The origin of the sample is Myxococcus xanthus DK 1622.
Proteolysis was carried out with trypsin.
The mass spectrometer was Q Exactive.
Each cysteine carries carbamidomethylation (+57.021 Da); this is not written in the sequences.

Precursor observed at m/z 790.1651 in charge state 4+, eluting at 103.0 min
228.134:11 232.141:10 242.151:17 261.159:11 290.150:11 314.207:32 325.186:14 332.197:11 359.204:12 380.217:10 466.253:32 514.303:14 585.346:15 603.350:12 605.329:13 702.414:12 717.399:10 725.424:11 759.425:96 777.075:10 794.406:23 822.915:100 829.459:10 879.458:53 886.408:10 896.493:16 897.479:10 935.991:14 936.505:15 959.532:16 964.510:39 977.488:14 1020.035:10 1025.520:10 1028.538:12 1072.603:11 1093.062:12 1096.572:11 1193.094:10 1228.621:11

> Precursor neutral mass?
3156.631 Da, where the mass equals 4 times (m/z − 1.00728).

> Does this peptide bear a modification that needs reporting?
No modifications to list.

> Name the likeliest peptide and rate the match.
{"SILFAAVAAEEQGLLGSQYLAEHPPVPHGR": 0.99}

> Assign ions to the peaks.
232.141 y2, 242.151 int AAV, 261.159 int LF, 290.150 int FAA, 314.207 b3, 332.197 int LFA, 380.217 y7^2+, 466.253 y4, 514.303 b5-H2O, 603.350 b6, 605.329 y11^2+, 702.414 b7, 759.425 y7, 794.406 y14^2+, 822.915 y15^2+, 879.458 y16^2+, 896.493 y8, 964.510 y18^2+, 1020.035 y19-NH3^2+, 1025.520 y9, 1028.538 y19^2+, 1093.062 y20^2+, 1096.572 y10, 1193.094 y22^2+, 1228.621 y23^2+

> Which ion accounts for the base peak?
The peak at m/z 822.915 is y15^2+: the last 15 residues (GSQYLAEHPPVPHGR), charge 2+.

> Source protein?
Peptidase, M28 (Aminopeptidase S) family (MXAN_2631, Q1D923), residues 384 to 413.

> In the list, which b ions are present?
b3, b6 and b7.

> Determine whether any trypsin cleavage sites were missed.
Count: 0.